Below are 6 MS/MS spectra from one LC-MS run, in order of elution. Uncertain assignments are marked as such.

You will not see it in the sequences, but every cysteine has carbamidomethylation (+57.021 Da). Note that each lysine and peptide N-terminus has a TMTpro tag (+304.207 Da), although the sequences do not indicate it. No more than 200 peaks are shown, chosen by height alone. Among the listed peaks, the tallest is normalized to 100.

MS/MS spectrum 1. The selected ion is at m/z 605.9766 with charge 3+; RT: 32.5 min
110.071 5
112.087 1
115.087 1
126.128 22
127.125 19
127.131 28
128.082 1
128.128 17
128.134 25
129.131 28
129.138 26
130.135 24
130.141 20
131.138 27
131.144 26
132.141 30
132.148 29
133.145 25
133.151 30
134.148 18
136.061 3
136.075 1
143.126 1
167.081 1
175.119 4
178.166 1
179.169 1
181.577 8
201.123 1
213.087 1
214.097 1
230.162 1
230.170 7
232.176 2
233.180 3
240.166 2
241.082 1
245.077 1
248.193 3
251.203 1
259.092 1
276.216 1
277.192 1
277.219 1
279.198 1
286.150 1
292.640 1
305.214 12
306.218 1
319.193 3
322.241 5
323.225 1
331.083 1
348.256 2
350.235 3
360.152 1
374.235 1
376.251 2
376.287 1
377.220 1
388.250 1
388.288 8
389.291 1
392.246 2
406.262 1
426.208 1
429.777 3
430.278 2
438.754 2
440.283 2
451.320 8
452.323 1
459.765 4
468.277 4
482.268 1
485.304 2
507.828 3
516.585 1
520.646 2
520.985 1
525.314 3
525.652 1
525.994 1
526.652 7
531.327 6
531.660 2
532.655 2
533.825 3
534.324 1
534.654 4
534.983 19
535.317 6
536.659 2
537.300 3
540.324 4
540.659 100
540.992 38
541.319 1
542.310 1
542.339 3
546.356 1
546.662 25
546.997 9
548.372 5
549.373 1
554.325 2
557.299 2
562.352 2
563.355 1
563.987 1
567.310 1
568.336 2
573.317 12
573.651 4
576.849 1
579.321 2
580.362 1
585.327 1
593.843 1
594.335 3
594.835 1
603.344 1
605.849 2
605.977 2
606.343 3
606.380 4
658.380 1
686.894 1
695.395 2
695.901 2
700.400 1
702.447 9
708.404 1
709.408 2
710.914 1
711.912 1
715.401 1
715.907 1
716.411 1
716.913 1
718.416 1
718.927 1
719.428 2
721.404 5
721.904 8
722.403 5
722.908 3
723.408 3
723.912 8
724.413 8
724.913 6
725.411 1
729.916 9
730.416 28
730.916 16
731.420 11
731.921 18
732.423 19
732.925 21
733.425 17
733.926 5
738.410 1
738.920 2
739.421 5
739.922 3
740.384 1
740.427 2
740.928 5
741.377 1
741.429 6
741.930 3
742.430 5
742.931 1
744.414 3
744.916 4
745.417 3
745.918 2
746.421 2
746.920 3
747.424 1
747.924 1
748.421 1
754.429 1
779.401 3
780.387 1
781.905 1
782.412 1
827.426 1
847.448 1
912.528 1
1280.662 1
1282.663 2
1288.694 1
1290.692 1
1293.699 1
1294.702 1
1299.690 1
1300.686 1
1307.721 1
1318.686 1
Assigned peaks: 112.087 imm R-NH3, 126.128 reporter, 127.125 reporter, 127.131 reporter, 128.128 reporter, 128.134 reporter, 129.131 reporter, 129.138 reporter, 130.135 reporter, 130.141 reporter, 131.138 reporter, 131.144 reporter, 132.141 reporter, 132.148 reporter, 133.145 reporter, 133.151 reporter, 134.148 reporter, 136.075 imm Y, 305.214 whole tag, 306.218 whole tag M+1, 429.777 y5++, 430.278 y5++ M+1, 440.283 a1, 451.320 y1, 452.323 y1 M+1, 468.277 b1, 507.828 y6++, 537.300 b2-H3PO4, 542.339 y7-H3PO4++, 548.372 y2, 549.373 y2 M+1, 573.317 p-H3PO4+++, 573.651 p-H3PO4+++ M+1, 605.977 p+++, 702.447 y4
Ranking:
#1 YS[Phospho]S[Phospho]RRPGPK (0.90)
Molecular formula: C61[13C]14H126N18[15N]4O25P2 | Explained intensity: 41% | Bonds covered: 6 of 8 | Protein: Leucine-rich repeat-containing protein 25 (Lrrc25, Q8K1T1) | Protein's organism: Mus musculus

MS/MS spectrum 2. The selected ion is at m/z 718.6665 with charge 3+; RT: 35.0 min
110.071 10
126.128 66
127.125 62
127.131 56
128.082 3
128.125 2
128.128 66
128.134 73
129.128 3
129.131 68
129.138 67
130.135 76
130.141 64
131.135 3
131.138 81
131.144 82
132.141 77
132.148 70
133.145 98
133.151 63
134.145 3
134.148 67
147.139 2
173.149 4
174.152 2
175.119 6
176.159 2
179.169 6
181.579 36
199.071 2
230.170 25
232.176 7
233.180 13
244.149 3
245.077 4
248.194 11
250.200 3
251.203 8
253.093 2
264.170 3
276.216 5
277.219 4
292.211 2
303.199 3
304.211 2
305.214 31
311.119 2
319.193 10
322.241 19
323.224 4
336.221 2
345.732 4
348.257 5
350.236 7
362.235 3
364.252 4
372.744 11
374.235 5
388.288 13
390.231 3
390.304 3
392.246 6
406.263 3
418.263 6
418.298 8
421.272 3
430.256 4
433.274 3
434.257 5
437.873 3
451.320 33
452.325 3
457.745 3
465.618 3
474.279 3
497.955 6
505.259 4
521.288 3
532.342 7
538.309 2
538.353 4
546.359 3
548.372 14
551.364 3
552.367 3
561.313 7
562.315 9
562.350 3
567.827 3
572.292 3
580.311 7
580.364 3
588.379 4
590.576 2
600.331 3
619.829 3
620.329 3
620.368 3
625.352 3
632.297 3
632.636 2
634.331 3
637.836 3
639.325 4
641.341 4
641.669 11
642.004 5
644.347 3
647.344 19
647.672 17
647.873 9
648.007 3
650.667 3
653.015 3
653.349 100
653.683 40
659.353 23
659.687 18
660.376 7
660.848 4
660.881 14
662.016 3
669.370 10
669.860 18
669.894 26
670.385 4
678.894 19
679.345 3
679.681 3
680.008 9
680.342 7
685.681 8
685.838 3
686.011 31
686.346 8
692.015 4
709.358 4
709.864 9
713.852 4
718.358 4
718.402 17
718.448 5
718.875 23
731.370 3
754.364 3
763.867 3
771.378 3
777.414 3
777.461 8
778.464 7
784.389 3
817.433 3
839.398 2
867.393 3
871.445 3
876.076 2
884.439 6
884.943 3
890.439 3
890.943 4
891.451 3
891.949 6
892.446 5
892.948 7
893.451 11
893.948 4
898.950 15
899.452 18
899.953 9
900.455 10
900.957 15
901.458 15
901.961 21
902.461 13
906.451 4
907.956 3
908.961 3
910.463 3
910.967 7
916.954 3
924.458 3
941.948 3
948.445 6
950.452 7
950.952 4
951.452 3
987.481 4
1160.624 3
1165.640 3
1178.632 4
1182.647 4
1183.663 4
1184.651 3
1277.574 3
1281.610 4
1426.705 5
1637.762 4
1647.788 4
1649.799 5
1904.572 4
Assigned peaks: 110.071 imm H, 126.128 reporter, 127.125 reporter, 127.131 reporter, 128.125 reporter, 128.128 reporter, 128.134 reporter, 129.128 reporter, 129.131 reporter, 129.138 reporter, 130.135 reporter, 130.141 reporter, 131.135 reporter, 131.138 reporter, 131.144 reporter, 132.141 reporter, 132.148 reporter, 133.145 reporter, 133.151 reporter, 134.145 reporter, 134.148 reporter, 305.214 whole tag, 372.744 y3++, 390.304 a1, 418.298 b1, 430.256 y4++, 451.320 y1, 452.325 y1 M+1, 532.342 b2, 580.311 y7++, 588.379 y2, 679.345 y9-H3PO4++, 686.011 p-H3PO4+++, 686.346 p-H3PO4+++ M+1
Ranking:
#1 LNS[Phospho]S[Phospho]ENGEDRHK (0.90)
Molecular formula: C70[13C]14H140N22[15N]4O35P2 | Explained intensity: 53% | Bonds covered: 7 of 11 | Protein: Arginine/serine-rich coiled-coil protein 2 (Rsrc2, A2RTL5) | Protein's organism: Mus musculus

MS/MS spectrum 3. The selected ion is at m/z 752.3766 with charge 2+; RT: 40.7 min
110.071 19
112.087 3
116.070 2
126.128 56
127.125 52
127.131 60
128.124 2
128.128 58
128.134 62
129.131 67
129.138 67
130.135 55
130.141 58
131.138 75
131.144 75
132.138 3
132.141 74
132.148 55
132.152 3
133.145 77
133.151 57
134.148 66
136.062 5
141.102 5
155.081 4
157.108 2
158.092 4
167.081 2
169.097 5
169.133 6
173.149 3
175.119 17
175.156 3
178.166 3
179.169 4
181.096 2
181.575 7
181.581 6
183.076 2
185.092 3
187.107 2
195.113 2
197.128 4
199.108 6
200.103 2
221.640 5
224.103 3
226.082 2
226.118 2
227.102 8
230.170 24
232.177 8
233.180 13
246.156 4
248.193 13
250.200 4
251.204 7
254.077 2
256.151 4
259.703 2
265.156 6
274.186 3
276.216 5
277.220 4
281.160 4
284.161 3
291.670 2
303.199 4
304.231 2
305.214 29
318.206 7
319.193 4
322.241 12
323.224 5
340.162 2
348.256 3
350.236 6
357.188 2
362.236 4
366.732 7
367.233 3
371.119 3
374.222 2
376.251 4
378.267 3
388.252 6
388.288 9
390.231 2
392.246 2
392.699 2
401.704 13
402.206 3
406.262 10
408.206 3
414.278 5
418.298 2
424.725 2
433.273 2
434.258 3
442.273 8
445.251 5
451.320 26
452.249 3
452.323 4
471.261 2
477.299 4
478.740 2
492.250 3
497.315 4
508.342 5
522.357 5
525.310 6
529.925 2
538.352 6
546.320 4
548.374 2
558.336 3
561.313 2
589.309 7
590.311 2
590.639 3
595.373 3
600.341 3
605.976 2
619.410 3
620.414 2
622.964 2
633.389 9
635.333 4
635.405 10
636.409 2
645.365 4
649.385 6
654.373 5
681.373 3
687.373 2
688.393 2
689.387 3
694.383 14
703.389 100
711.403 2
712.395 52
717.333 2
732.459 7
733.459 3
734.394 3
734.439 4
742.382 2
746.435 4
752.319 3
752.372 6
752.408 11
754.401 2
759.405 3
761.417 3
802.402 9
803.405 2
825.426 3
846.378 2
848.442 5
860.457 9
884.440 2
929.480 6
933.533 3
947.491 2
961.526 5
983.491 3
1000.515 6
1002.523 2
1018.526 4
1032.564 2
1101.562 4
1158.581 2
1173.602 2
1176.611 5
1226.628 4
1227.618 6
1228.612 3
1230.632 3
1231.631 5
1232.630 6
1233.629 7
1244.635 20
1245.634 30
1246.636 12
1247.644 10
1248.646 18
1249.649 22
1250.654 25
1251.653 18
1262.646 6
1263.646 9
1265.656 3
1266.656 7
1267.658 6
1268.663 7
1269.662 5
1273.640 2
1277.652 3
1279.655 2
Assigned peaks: 112.087 imm R-NH3, 126.128 reporter, 127.125 reporter, 127.131 reporter, 128.124 reporter, 128.128 reporter, 128.134 reporter, 129.131 reporter, 129.138 reporter, 130.135 reporter, 130.141 reporter, 131.138 reporter, 131.144 reporter, 132.138 reporter, 132.141 reporter, 132.148 reporter, 132.152 reporter, 133.145 reporter, 133.151 reporter, 134.148 reporter, 157.108 y1-H2O, 158.092 y1-NH3, 175.119 y1, 246.156 y2, 305.214 whole tag, 357.188 y3-NH3, 378.267 a1, 406.262 b1, 445.251 y4, 477.299 b2, 546.320 b3-H3PO4, 558.336 y5, 645.365 y6, 703.389 p-H3PO4++, 742.382 y7-NH3, 759.405 y7, 761.417 b5-H3PO4, 848.442 b6-H3PO4, 860.457 y8, 929.480 y9-H3PO4, 961.526 b7-H3PO4, 1000.515 y10-H3PO4, 1032.564 b8-H3PO4
Ranking:
#1 TAS[Phospho]TNSIAQAR (0.99)
Molecular formula: C52[13C]7H104N17[15N]2O24P | Explained intensity: 58% | Bonds covered: 9 of 10 | Protein: Guanine nucleotide-binding protein G(I)/G(S)/G(O) subunit gamma-12 (Gng12, Q9DAS9) | Protein's organism: Mus musculus

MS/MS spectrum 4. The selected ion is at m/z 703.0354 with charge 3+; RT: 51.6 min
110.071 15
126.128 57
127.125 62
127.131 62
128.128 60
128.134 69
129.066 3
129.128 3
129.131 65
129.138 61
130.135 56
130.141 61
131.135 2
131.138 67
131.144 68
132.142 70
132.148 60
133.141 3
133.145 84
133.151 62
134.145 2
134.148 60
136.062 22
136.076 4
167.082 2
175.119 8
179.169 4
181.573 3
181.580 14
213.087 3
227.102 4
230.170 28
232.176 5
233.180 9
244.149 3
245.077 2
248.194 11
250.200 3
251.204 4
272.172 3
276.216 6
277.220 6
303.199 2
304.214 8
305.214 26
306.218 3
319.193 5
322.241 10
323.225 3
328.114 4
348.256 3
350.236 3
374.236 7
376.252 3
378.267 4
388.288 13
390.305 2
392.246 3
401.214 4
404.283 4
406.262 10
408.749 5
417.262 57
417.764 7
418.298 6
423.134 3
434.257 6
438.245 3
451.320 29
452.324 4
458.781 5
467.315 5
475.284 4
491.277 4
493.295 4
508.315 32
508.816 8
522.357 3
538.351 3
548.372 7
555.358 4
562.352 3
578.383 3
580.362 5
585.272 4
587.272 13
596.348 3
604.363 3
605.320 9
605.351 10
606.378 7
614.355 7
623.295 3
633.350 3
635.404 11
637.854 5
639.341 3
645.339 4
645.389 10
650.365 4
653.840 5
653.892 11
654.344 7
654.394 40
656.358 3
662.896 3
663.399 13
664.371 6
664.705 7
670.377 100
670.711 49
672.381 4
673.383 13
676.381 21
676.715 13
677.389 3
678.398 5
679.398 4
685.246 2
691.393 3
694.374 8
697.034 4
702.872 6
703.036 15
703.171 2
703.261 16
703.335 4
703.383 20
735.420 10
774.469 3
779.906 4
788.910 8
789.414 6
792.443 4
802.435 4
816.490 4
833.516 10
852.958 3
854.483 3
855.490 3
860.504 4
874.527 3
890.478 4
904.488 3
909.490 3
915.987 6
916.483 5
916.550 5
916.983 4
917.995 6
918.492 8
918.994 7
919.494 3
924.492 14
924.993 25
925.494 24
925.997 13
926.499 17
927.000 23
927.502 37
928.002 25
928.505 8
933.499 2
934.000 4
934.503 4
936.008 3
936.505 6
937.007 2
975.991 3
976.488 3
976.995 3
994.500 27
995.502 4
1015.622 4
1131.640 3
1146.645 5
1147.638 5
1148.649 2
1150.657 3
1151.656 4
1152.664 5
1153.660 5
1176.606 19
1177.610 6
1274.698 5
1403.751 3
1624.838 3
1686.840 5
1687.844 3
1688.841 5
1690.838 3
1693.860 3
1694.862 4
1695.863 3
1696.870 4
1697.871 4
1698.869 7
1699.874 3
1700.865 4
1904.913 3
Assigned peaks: 126.128 reporter, 127.125 reporter, 127.131 reporter, 128.128 reporter, 128.134 reporter, 129.128 reporter, 129.131 reporter, 129.138 reporter, 130.135 reporter, 130.141 reporter, 131.135 reporter, 131.138 reporter, 131.144 reporter, 132.142 reporter, 132.148 reporter, 133.141 reporter, 133.145 reporter, 133.151 reporter, 134.145 reporter, 134.148 reporter, 304.214 y2++, 305.214 whole tag, 306.218 whole tag M+1, 378.267 a1, 406.262 b1, 408.749 y4-NH3++, 417.262 y4++, 417.764 y4++ M+1, 451.320 y1, 452.324 y1 M+1, 458.781 y5-H3PO4++, 475.284 b2-H2O, 493.295 b2, 508.315 y6-H3PO4++, 508.816 y6-H3PO4++ M+1, 578.383 a3, 606.378 b3, 637.854 y9-H3PO4++, 670.377 p-H3PO4+++, 670.711 p-H3PO4+++ M+1, 697.034 p-H2O+++, 703.036 p+++, 735.420 b4, 779.906 b12-H3PO4++, 792.443 b5, 802.435 y12-H3PO4++, 816.490 y4-NH3, 833.516 y4, 916.550 y5-H3PO4, 994.500 b7, 995.502 b7 M+1, 1015.622 y6-H3PO4, 1176.606 b9-H3PO4, 1177.610 b9-H3PO4 M+1, 1274.698 y9-H3PO4, 1403.751 y10-H3PO4
Ranking:
#1 TSLEGSDVT[Phospho]PERK (0.99)
Molecular formula: C74[13C]14H150N19[15N]4O33P | Explained intensity: 61% | Bonds covered: 9 of 12 | Protein: tRNA:m(4)X modification enzyme TRM13 homolog (Trmt13, Q8BYH3) | Protein's organism: Mus musculus

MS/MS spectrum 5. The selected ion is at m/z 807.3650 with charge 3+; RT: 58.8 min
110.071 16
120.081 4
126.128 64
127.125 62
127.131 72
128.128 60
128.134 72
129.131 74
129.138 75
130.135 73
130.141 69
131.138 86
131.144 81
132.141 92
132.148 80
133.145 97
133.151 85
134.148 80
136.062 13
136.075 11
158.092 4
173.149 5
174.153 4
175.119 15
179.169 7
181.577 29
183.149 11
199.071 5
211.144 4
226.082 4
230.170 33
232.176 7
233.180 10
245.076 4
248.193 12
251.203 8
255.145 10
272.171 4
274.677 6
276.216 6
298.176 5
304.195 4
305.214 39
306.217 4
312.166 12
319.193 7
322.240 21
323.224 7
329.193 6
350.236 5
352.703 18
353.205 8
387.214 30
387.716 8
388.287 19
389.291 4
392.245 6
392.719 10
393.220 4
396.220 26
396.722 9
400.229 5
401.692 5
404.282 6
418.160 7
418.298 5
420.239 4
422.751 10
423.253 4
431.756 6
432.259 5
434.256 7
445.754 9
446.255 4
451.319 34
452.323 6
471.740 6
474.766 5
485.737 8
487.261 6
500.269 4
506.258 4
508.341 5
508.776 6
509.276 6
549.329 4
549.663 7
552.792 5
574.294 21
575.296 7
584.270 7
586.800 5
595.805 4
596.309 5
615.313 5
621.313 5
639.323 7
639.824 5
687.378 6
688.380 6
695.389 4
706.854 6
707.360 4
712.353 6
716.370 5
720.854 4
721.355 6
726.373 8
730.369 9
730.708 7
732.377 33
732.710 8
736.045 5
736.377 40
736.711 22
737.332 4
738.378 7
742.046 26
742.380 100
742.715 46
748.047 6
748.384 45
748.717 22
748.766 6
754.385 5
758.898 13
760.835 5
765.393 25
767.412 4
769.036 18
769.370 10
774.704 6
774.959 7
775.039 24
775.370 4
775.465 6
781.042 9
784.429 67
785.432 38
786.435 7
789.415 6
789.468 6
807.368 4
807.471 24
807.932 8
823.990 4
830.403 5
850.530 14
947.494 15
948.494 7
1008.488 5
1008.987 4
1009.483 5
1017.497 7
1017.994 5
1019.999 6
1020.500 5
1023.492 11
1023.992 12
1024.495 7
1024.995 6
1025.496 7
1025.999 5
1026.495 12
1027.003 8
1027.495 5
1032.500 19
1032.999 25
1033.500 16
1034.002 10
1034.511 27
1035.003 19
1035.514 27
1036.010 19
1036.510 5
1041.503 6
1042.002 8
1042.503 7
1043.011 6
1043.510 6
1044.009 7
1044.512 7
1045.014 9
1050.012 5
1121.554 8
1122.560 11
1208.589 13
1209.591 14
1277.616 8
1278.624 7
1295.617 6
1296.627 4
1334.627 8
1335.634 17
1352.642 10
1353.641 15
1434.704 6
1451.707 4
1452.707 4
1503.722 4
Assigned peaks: 126.128 reporter, 127.125 reporter, 127.131 reporter, 128.128 reporter, 128.134 reporter, 129.131 reporter, 129.138 reporter, 130.135 reporter, 130.141 reporter, 131.138 reporter, 131.144 reporter, 132.141 reporter, 132.148 reporter, 133.145 reporter, 133.151 reporter, 134.148 reporter, 136.075 imm Y, 158.092 y1-NH3, 175.119 y1, 255.145 y2-NH3, 272.171 y2, 274.677 b2++, 298.176 int PIS, 305.214 whole tag, 306.217 whole tag M+1, 312.166 y3-NH3, 329.193 y3, 352.703 b4-H3PO4++, 353.205 b4-H3PO4++ M+1, 392.245 b1, 392.719 y8++, 393.220 y8++ M+1, 396.220 b5-H3PO4++, 396.722 b5-H3PO4++ M+1, 400.229 y4, 401.692 b4++, 445.754 b6-H3PO4++, 446.255 b6-H3PO4++ M+1, 485.737 b6-H2O++, 487.261 y5, 574.294 y6, 575.296 y6 M+1, 687.378 y7, 774.704 p-H3PO4+++, 784.429 y8, 785.432 y8 M+1, 786.435 y8 M+2, 807.368 p+++, 947.494 y9, 948.494 y9 M+1, 1017.497 y10-NH3, 1121.554 y11, 1122.560 y11 M+1, 1208.589 y12, 1209.591 y12 M+1, 1277.616 y13-H3PO4, 1278.624 y13-H3PO4 M+1, 1334.627 y14-H3PO4
Ranking:
#1 SRSS[Phospho]SVGS[Phospho]SSSYPISSAGPR (0.50)
#2 SRSS[Phospho]S[Phospho]VGSSSSYPISSAGPR (0.20)
#3 SRS[Phospho]SSVGS[Phospho]SSSYPISSAGPR (0.15)
#4 SRS[Phospho]SS[Phospho]VGSSSSYPISSAGPR (0.05)
Too few site-determining ions to place the modification firmly.
Protein: Plectin (Plec, Q9QXS1) | Protein's organism: Mus musculus

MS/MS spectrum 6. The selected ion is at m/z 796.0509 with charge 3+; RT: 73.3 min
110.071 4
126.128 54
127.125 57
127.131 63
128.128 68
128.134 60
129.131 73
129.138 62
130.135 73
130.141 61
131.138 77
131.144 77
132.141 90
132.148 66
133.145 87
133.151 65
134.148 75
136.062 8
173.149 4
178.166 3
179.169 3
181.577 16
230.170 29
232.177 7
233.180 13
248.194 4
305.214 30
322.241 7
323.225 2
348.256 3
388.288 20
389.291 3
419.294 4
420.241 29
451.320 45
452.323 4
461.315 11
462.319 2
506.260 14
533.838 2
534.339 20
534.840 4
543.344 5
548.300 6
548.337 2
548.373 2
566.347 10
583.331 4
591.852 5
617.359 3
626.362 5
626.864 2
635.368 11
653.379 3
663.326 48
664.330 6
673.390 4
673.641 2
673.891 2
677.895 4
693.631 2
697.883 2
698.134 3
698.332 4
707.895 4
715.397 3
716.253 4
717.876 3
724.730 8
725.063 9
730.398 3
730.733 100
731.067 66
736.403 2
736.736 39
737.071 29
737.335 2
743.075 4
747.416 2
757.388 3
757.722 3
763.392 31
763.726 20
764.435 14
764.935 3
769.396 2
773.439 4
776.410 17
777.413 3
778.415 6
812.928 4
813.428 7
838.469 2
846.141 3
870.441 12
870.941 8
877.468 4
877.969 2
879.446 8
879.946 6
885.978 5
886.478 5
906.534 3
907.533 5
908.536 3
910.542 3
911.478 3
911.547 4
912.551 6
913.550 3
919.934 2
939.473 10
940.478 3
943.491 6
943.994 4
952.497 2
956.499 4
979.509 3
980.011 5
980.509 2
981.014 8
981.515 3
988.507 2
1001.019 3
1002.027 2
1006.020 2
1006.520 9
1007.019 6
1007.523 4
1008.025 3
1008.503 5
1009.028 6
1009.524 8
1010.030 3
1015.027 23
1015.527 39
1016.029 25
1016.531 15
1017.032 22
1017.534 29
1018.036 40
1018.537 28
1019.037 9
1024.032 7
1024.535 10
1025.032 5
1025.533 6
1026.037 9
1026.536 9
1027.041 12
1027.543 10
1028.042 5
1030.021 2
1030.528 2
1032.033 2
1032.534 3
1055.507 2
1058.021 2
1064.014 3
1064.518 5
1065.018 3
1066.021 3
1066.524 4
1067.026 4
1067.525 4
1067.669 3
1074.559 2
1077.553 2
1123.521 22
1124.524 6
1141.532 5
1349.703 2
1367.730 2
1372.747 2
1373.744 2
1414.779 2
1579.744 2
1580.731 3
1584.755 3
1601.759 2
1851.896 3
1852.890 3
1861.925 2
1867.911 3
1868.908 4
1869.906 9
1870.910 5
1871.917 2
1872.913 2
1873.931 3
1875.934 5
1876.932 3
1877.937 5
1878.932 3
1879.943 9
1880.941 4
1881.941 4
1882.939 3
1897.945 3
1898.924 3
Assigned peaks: 126.128 reporter, 127.125 reporter, 127.131 reporter, 128.128 reporter, 128.134 reporter, 129.131 reporter, 129.138 reporter, 130.135 reporter, 130.141 reporter, 131.138 reporter, 131.144 reporter, 132.141 reporter, 132.148 reporter, 133.145 reporter, 133.151 reporter, 134.148 reporter, 305.214 whole tag, 420.241 b1, 451.320 y1, 452.323 y1 M+1, 534.339 y4-H3PO4++, 534.840 y4-H3PO4++ M+1, 548.300 b2, 548.337 y2-H2O, 566.347 y2, 583.331 y4++, 591.852 y5-H3PO4++, 635.368 y3-H3PO4, 663.326 b3, 664.330 b3 M+1, 763.392 p-H3PO4+++, 763.726 p-H3PO4+++ M+1, 776.410 b4, 777.413 b4 M+1, 778.415 b8-H3PO4++, 813.428 y8-H3PO4++, 911.478 a5, 919.934 y9++, 939.473 b5, 940.478 b5 M+1, 1008.503 b6-H3PO4, 1067.669 y4-H3PO4, 1123.521 b7-H3PO4, 1124.524 b7-H3PO4 M+1, 1349.703 y6-H3PO4
Ranking:
#1 DQDLYS[Phospho]DKS[Phospho]DK (0.99)
Molecular formula: C78[13C]21H161N17[15N]6O39P2 | Explained intensity: 57% | Bonds covered: 8 of 10 | Protein: Oxysterol-binding protein-related protein 8 (Osbpl8, B9EJ86) | Protein's organism: Mus musculus

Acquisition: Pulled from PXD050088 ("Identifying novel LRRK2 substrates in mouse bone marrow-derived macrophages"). Source organism: Mus musculus. The study asks how the Parkinson's disease-linked LRRK2 G2019S variant, and a kinase-dead D1994A mutant, change LRRK2 substrate phosphorylation in mouse bone marrow-derived macrophages after lysosomal damage. Wild-type and mutant macrophages, untreated or treated with LLOMe, were compared by TMTpro 16-plex proteomics and phosphoproteomics with four replicates per condition. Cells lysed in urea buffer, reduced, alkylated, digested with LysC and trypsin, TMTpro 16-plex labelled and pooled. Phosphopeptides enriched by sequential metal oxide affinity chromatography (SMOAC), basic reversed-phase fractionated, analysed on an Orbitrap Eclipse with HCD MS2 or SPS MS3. Sample conditions: material: bone marrow-derived macrophages. Protease used: trypsin. The mass spectrometer used was Orbitrap Eclipse, with HCD as the fragmentation method.